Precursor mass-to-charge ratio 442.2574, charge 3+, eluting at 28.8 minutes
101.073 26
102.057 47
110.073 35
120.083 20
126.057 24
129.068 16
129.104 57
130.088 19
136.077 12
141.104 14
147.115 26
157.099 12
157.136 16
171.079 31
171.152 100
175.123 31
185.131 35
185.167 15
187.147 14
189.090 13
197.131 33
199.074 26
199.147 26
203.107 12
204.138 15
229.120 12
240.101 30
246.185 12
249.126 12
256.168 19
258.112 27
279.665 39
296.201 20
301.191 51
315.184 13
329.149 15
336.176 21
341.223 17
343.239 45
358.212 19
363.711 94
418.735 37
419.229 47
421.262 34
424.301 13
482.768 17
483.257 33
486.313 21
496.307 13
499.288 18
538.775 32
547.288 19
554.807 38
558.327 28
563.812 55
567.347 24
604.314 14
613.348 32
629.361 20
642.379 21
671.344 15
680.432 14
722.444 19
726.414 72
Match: VVEFQHVK[Carbamidomethyl]PGK
Chance of being right: 0.65
Other candidates: VVEFQH[Carbamidomethyl]VKPGK, probability 0.10
Neutral mass: 1323.750 Da
Assignments under the best match: 101.073 imm. Q | 102.057 imm. E | 110.073 imm. H | 120.083 imm. F | 129.104 y1-H2O | 130.088 y1-NH3 | 147.115 y1 | 171.152 a2 | 199.147 b2 | 204.138 y2 | 301.191 y3 | 486.313 y4 | 499.288 y8 2+ | 554.807 y9-H2O 2+ | 563.812 y9 2+ | 613.348 y10 2+ | 722.444 y6

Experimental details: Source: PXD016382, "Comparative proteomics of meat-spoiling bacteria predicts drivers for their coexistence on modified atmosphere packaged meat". Proteolysis was carried out with trypsin. Instrument: Q Exactive HF-X (fragmentation by HCD).